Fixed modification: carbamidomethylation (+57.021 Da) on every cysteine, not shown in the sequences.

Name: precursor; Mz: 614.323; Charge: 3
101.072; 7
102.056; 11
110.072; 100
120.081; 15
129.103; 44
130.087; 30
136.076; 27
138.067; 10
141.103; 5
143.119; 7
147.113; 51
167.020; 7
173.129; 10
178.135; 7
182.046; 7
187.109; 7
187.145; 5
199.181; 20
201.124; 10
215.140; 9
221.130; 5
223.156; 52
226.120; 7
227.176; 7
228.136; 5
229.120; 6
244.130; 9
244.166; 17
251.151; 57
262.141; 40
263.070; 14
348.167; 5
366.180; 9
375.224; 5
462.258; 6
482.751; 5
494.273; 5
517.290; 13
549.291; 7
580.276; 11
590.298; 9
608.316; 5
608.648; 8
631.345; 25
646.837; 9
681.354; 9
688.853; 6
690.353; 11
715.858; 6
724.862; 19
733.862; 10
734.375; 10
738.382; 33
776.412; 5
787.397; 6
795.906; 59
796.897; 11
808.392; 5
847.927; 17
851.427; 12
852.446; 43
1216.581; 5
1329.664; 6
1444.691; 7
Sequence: HLDVDLDRQSLSSIDK (99%)
Mods: none; Molecular formula: C77H129N23O29; Monoisotopic mass: 1839.9327 Da; Cleavages seen: 13 of 15; Neutral mass: 1839.947 Da; Residues the ladder does not order: L6-D7, Q9-S10
Peak annotations: 101.072: Q immonium, 110.072: H immonium, 129.103: y_1-H2O, 130.087: y_1-NH3, 147.113: y_1, 173.129: SL-CO internal, 201.124: SL internal, 223.156: a_2, 229.120: LD internal, 244.130: y_2-H2O, 251.151: b_2, 262.141: y_2, 348.167: b_3-H2O, 366.180: b_3, 375.224: y_3, 462.258: y_4, 482.751: b_8++, 517.290: y_9++, 549.291: y_5, 580.276: b_5, 590.298: b_10++, 608.316: parent-H2O+++, 608.648: parent-NH3+++, 631.345: y_11++, 646.837: b_11++, 681.354: b_12-H2O++, 688.853: y_12++, 690.353: b_12++, 724.862: b_13-H2O++, 733.862: b_13++, 787.397: y_14-NH3++, 795.906: y_14++, 808.392: b_7, 847.927: b_15++, 852.446: y_15++

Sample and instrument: Organism(s): Homo sapiens. The sample: method: Q Exactive, LC-MS/MS. Enzyme used for proteolysis: trypsin. Spectra were acquired by HCD fragmentation.